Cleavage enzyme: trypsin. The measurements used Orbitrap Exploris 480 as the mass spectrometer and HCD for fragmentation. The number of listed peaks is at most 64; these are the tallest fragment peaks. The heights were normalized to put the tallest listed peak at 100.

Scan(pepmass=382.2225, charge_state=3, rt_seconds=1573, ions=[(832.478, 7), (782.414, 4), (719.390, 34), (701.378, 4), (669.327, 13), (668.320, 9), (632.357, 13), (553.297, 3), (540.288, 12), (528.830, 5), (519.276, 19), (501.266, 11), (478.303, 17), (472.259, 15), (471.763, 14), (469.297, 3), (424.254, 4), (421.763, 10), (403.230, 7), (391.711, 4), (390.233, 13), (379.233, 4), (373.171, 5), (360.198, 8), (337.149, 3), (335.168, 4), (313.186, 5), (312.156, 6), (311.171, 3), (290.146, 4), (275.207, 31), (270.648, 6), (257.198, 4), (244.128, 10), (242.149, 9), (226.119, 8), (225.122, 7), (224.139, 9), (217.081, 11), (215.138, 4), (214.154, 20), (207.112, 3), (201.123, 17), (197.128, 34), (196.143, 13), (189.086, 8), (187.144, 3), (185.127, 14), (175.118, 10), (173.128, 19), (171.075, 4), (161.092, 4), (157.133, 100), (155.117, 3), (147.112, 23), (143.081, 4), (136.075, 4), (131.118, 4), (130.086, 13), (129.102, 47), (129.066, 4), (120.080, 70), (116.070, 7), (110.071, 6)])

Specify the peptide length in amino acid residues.
It has 10 residues.

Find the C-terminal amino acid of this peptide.
K, lysine.

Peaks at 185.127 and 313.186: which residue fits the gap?
Taking the difference yields 128.059, in agreement with glutamine (Q), residue mass 128.059.

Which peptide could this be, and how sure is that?
AIQLSLEDKK [0.99]

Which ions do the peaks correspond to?
147.112	y1
275.207	y2
390.233	y3
519.276	y4
632.357	y5
719.390	y6
360.198	y6 2+
832.478	y7
185.127	b2
313.186	b3
129.102	y1-H2O
130.086	y1-NH3
257.198	y2-H2O
501.266	y4-H2O
701.378	y6-H2O
471.763	y8-H2O 2+
472.259	y8-NH3 2+
157.133	a2
173.128	int LS-CO
201.123	int LS
214.154	int IQ-CO
242.149	int IQ
244.128	int DK
373.171	int EDK

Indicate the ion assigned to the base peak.
The peak at m/z 157.133 belongs to a2, i.e. the first 2 residues (AI), charge 1+, minus CO.

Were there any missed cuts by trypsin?
No cut occurred after K9, so the count is 1.

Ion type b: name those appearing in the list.
b2 and b3.

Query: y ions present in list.
y1, y2, y3, y4, y5, y6 and y7.